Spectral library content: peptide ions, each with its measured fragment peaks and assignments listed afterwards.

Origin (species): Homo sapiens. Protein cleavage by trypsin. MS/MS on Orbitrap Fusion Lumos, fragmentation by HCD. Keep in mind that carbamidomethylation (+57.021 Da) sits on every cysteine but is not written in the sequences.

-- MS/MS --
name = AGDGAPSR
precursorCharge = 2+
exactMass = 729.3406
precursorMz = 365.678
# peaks
- m/z 136.08 intensidad 100
- m/z 566.26 intensidad 43
- m/z 175.12 intensidad 42 [y1]
- m/z 129.10 intensidad 35
- m/z 465.21 intensidad 27
- m/z 487.26 intensidad 24 [y5]
- m/z 359.20 intensidad 23 [y3]
- m/z 147.11 intensidad 22
- m/z 267.12 intensidad 21
- m/z 173.13 intensidad 20
- m/z 192.10 intensidad 19
- m/z 286.15 intensidad 17
- m/z 110.07 intensidad 15
- m/z 565.26 intensidad 15
- m/z 130.09 intensidad 14
- m/z 400.26 intensidad 13
- m/z 464.21 intensidad 12
- m/z 244.17 intensidad 12
- m/z 129.07 intensidad 11 [b2]
- m/z 659.31 intensidad 10 [y7]
- m/z 342.18 intensidad 10 [y3-17]
- m/z 304.16 intensidad 10
- m/z 303.18 intensidad 10
- m/z 115.09 intensidad 9
- m/z 155.08 intensidad 8
- m/z 463.21 intensidad 8
- m/z 343.21 intensidad 7
- m/z 158.09 intensidad 7 [y1-17]
- m/z 234.14 intensidad 7
- m/z 237.12 intensidad 7
- m/z 530.33 intensidad 7
- m/z 602.29 intensidad 6 [y6]
- m/z 119.05 intensidad 6
- m/z 470.24 intensidad 6 [y5-17]
- m/z 222.66 intensidad 5
- m/z 269.13 intensidad 5
- m/z 572.31 intensidad 5
- m/z 112.09 intensidad 5 [Imm-R-17]
- m/z 212.10 intensidad 5
- m/z 201.12 intensidad 4
- m/z 522.23 intensidad 4
- m/z 173.06 intensidad 4
- m/z 361.18 intensidad 4
- m/z 226.15 intensidad 4
- m/z 254.15 intensidad 4
- m/z 116.07 intensidad 4
- m/z 448.18 intensidad 4
- m/z 202.09 intensidad 4
- m/z 511.29 intensidad 4
- m/z 564.26 intensidad 4
- m/z 127.05 intensidad 4
- m/z 226.12 intensidad 4 [internal-GAP]
- m/z 244.09 intensidad 4 [b3]
- m/z 341.19 intensidad 4 [y3-18]
- m/z 430.24 intensidad 4 [y4]
- m/z 592.31 intensidad 4
- m/z 255.11 intensidad 4
- m/z 230.08 intensidad 4 [internal-GDG]
- m/z 198.09 intensidad 4
- m/z 185.06 intensidad 4
- m/z 548.24 intensidad 4
- m/z 472.25 intensidad 3
- m/z 225.10 intensidad 3
- m/z 186.12 intensidad 3
How sure: 99%

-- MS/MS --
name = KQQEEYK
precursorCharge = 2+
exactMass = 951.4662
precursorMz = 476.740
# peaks
- m/z 248.16 intensidad 100
- m/z 147.11 intensidad 60 [y1]
- m/z 129.10 intensidad 49 [y1-18]
- m/z 201.12 intensidad 46
- m/z 459.26 intensidad 37
- m/z 362.25 intensidad 34
- m/z 229.12 intensidad 34
- m/z 460.25 intensidad 25
- m/z 230.15 intensidad 21
- m/z 130.09 intensidad 19 [y1-17]
- m/z 331.17 intensidad 19
- m/z 136.08 intensidad 14 [Imm-Y]
- m/z 361.24 intensidad 11
- m/z 330.17 intensidad 11
- m/z 310.18 intensidad 9 [y2]
- m/z 344.24 intensidad 8
- m/z 110.07 intensidad 8
- m/z 175.12 intensidad 7
- m/z 285.16 intensidad 6
- m/z 441.25 intensidad 6
- m/z 807.36 intensidad 6 [y6-17]
- m/z 676.38 intensidad 5
- m/z 212.14 intensidad 5
- m/z 468.23 intensidad 5 [precursor-17^2]
- m/z 824.38 intensidad 4 [y6]
- m/z 806.38 intensidad 4 [b6]
- m/z 696.33 intensidad 4 [y5]
- m/z 274.12 intensidad 4
- m/z 449.23 intensidad 3
- m/z 679.30 intensidad 3 [y5-17]
- m/z 262.14 intensidad 3
- m/z 234.14 intensidad 3
- m/z 442.23 intensidad 3
- m/z 213.12 intensidad 3
- m/z 204.13 intensidad 3
- m/z 303.18 intensidad 3
- m/z 313.16 intensidad 3
- m/z 568.27 intensidad 3 [y4]
- m/z 187.11 intensidad 3
- m/z 246.13 intensidad 3
- m/z 239.15 intensidad 3 [b2-18]
- m/z 363.19 intensidad 2
- m/z 258.14 intensidad 2
- m/z 387.15 intensidad 2 [internal-QEE]
- m/z 652.32 intensidad 2
- m/z 129.09 intensidad 2
- m/z 216.14 intensidad 2
- m/z 459.71 intensidad 2
- m/z 312.16 intensidad 2
- m/z 575.33 intensidad 2
- m/z 220.11 intensidad 2
- m/z 343.24 intensidad 2
- m/z 155.08 intensidad 2
- m/z 369.14 intensidad 2 [internal-QEE-18]
- m/z 643.31 intensidad 2 [b5]
- m/z 523.26 intensidad 2
- m/z 278.11 intensidad 2
- m/z 284.16 intensidad 2
- m/z 239.11 intensidad 2
- m/z 240.13 intensidad 2 [b2-17]
- m/z 187.09 intensidad 2
- m/z 286.15 intensidad 2
- m/z 372.23 intensidad 2
- m/z 120.08 intensidad 2
How sure: 99%